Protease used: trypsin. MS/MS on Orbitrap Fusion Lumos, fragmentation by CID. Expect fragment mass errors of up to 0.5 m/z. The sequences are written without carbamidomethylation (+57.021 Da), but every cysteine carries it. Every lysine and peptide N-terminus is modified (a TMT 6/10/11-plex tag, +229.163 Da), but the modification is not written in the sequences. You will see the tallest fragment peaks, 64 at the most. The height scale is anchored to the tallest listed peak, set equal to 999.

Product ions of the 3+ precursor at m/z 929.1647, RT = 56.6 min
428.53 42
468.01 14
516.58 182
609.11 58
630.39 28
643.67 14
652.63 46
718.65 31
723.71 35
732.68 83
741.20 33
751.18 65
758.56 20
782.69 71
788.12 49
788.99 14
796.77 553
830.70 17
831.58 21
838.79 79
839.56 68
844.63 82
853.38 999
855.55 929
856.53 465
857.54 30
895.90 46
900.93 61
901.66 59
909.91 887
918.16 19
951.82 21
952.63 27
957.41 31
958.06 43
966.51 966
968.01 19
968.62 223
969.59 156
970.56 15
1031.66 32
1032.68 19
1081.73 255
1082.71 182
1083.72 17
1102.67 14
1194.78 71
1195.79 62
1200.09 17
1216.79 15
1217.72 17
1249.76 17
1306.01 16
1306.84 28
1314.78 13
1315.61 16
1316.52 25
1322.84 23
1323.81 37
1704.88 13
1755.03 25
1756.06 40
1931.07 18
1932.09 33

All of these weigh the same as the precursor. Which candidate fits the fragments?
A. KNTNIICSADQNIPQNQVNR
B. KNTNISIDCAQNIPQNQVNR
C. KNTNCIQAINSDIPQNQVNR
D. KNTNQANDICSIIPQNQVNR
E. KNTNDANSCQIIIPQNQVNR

The answer is E. Per candidate, the matched b and y ions number 13 for A, 13 for B, 13 for C, 14 for D and 24 for E.

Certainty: firm
Explained peaks: 428.53 y7²⁺; 516.58 b5²⁺; 609.11 b7²⁺; 630.39 y5; 652.63 b8²⁺; 732.68 b9²⁺; 796.77 b10²⁺; 853.38 b11²⁺; 855.55 y7; 856.53 y7 13C; 909.91 b12²⁺; 966.51 b13²⁺; 968.62 y8; 969.59 y8 13C; 1031.66 b5; 1032.68 b5 13C; 1081.73 y9; 1082.71 y9 13C; 1102.67 b6; 1194.78 y10; 1195.79 y10 13C; 1216.79 b7; 1322.84 y11; 1704.88 b11; 1755.03 y15; 1931.07 b13